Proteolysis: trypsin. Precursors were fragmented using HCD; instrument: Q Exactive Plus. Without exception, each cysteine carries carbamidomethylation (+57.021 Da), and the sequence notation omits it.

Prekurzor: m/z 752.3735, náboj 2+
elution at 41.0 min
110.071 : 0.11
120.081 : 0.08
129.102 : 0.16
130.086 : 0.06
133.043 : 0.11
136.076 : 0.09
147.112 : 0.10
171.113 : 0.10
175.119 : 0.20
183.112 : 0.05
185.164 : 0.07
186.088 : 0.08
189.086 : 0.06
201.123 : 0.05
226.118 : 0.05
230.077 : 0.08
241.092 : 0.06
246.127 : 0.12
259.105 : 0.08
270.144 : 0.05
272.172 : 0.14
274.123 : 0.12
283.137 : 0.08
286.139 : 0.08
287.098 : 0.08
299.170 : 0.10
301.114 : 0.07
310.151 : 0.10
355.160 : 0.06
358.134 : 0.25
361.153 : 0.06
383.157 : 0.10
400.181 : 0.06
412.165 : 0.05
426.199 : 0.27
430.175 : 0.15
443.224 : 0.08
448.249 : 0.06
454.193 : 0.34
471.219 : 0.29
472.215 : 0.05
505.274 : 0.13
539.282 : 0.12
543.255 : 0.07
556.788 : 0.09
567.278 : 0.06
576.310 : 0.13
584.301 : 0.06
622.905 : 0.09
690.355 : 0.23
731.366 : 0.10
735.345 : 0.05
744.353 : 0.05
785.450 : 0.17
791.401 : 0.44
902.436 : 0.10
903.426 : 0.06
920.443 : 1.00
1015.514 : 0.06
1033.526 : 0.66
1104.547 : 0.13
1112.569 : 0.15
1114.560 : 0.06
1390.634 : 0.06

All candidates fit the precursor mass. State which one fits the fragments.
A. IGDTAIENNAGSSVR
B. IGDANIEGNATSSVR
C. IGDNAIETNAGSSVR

Selected: C, IGDNAIETNAGSSVR. b and y ions matched in the spectrum: 8 for A, 10 for B and 13 for C.

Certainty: 99%
Annotated peaks: 175.119 -> y1 | 448.249 -> y4 | 505.274 -> y5 | 576.310 -> y6 | 690.355 -> y7 | 791.401 -> y8 | 920.443 -> y9 | 1033.526 -> y10 | 171.113 -> b2 | 286.139 -> b3 | 400.181 -> b4 | 471.219 -> b5 | 584.301 -> b6 | 902.436 -> y9-H2O | 903.426 -> y9-NH3 | 1015.514 -> y10-H2O | 383.157 -> b4-NH3 | 454.193 -> b5-NH3 | 567.278 -> b6-NH3 | 443.224 -> a5 | 186.088 -> int NA | 230.077 -> int DN | 287.098 -> int GDN | 299.170 -> int NAI | 301.114 -> int DNA | 358.134 -> int GDNA